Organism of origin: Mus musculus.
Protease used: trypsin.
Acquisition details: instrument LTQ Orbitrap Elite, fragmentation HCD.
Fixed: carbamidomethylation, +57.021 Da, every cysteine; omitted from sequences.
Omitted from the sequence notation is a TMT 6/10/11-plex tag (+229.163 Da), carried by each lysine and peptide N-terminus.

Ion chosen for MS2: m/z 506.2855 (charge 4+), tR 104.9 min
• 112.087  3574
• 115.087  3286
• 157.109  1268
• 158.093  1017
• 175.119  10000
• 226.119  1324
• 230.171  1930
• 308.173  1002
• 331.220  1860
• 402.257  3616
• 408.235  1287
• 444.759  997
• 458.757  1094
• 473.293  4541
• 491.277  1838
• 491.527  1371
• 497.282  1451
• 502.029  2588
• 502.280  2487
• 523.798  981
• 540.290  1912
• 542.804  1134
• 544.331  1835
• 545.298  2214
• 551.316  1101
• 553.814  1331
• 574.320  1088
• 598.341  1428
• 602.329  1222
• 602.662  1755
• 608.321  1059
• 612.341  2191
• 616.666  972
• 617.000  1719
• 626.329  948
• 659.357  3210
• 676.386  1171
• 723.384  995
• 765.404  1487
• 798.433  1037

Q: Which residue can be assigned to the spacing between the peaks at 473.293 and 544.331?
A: The match is alanine (A): gap 71.038, residue mass 71.037.

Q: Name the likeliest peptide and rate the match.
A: TAAADRTPARPQPERR
Estimated probability: 99%

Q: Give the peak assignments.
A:
  175.119 y1
  473.293 b3
  402.257 b2
  112.087 R-NH3 immonium
  659.357 b5
  502.029 p-NH3^4+
  502.280 p-NH3^4+ 13C
  545.298 y9-NH3^2+
  612.341 b10-NH3^2+
  230.171 tag ion
  540.290 y4-NH3
  331.220 b1
  544.331 b4
  765.404 y6-NH3
  553.814 y9^2+
  226.119 internal PQ
  408.235 b6^2+
  157.109 y1-H2O
  542.804 b9^2+
  458.757 b7^2+
  608.321 internal PQPER
  798.433 b6-NH3
  158.093 y1-NH3

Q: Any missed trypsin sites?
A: Cleavage did not occur after R6 and R15; the total is 2.

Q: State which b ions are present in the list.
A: b1, b2, b3, b4, b5, b6, b7 and b9.